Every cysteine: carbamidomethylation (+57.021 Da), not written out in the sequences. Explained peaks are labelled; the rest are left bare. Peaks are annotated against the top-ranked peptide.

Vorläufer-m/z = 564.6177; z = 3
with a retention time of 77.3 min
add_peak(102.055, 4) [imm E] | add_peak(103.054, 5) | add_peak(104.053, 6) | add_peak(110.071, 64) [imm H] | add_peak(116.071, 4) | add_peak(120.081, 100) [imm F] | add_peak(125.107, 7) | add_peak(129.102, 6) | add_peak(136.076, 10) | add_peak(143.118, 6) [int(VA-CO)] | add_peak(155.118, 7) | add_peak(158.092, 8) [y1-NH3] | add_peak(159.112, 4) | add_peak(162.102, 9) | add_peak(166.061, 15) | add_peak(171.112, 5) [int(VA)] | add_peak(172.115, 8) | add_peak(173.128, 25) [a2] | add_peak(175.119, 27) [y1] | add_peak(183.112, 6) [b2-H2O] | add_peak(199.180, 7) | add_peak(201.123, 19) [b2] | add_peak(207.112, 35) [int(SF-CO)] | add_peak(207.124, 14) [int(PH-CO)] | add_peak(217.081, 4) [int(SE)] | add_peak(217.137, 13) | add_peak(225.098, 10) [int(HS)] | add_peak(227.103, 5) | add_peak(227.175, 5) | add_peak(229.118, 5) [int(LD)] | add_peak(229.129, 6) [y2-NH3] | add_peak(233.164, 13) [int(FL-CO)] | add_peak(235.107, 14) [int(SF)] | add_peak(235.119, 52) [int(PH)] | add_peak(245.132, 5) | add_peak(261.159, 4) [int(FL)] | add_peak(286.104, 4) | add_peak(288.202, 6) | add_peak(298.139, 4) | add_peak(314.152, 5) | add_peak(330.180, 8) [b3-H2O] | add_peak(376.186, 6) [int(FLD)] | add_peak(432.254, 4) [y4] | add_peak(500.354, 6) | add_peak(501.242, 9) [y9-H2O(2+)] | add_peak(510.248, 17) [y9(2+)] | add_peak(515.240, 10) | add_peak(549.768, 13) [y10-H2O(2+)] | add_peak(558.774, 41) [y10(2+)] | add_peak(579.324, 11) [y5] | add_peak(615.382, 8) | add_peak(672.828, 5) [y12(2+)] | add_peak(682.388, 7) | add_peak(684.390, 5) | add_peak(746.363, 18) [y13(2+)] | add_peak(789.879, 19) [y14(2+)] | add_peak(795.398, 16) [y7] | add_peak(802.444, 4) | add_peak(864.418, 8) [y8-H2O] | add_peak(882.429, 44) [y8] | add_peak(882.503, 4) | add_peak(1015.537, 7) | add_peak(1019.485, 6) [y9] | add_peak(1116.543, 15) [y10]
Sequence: LSFLDPHSSEFSVAR
Certainty: 99%
Mass error: -0.1 ppm
Bonds covered: 10 of 14
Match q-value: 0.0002

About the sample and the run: The sample is from Brugia malayi. Recorded for this sample: material: microfilariae; time: microfilariae; treatment: PNGase F deglycosylation in 18O water; extract: total tryptic peptides (no enrichment). Peptides were generated by digestion with trypsin. Instrument and fragmentation method: Q Exactive, HCD.